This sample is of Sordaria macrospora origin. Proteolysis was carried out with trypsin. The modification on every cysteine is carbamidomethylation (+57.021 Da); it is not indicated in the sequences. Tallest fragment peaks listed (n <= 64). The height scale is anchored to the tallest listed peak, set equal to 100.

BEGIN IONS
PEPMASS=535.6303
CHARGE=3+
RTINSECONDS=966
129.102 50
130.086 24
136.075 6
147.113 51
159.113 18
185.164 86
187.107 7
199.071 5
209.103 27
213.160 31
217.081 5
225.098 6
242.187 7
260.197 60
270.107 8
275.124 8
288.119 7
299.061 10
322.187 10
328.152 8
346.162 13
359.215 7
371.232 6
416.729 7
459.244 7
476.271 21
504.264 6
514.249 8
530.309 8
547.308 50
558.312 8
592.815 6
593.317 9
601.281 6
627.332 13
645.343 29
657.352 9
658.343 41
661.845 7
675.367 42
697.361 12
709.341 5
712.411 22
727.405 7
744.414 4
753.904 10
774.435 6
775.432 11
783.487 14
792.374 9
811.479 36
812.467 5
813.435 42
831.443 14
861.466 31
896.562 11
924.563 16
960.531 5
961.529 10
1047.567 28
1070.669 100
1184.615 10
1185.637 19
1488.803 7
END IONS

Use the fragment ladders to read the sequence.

The neutral mass is 1603.869 Da for the 3+ precursor at m/z 535.6303.

Take water plus a proton (19.018) as the start and read the y series from the C-terminus:
y1 147.113: +128.095 = K
y2 260.197: +113.084 = L/I
y4 476.271: +216.074 = possibly D + T, or E + S (order not shown)
y5 547.308: +71.037 = A
y6 675.367: +128.059 = Q
y7 774.435: +99.068 = V
y8 861.466: +87.031 = S
y9 960.531: +99.065 = V
y10 1047.567: +87.036 = S
y11 1184.615: +137.048 = H
The whole peptide (MH+) lies 420.26 above the last y ion, matching a gap of unknown composition

b-ion ladder, read starting at the N-terminus, from a single proton (1.007):
b2 213.160: +212.153 = possibly L/I + V (order not shown)
b(n) 558.312: +345.152 = a gap of unknown composition
b(n) 645.343: +87.031 = S
b(n) 744.414: +99.071 = V
b(n) 831.443: +87.029 = S

The complement of y 1184.615 lies 208.11 from b 213.160: possibly A + H (order not shown)

So far the sequence reads (212.153 Da)(208.11 Da)HSVSVQA(216.074 Da)LK, with masses in place of the unread parts. I and L are not distinguished.

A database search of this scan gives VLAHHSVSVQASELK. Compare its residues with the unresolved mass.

212.153 = VL (calculated 212.152)
208.11 = AH (calculated 208.096)
216.074 = SE (calculated 216.075)
Total: 1603.868 Da calculated, 1603.869 Da from the precursor.

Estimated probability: 99%
Annotated peaks: y1 = 147.113; y2 = 260.197; y4 = 476.271; y5 = 547.308; y6 = 675.367; y7 = 774.435; y8 = 861.466; y9 = 960.531; y10 = 1047.567; y11 = 1184.615; y11++ = 592.815; b2 = 213.160; b5 = 558.312; b6 = 645.343; b7 = 744.414; b8 = 831.443; y1-H2O = 129.102; y1-NH3 = 130.086; y2-H2O = 242.187; y3-H2O = 371.232; y4-NH3 = 459.244; y6-H2O = 657.352; y6-NH3 = 658.343; b6-H2O = 627.332; b8-H2O = 813.435; a2 = 185.164; int(SV-CO) = 159.113; int(SV) = 187.107; int(SE-H2O) = 199.071; int(AH) = 209.103; int(SE) = 217.081; int(HS) = 225.098; int(ASE-H2O) = 270.107; int(HH) = 275.124; int(ASE) = 288.119; int(LAH) = 322.187; int(AHH) = 346.162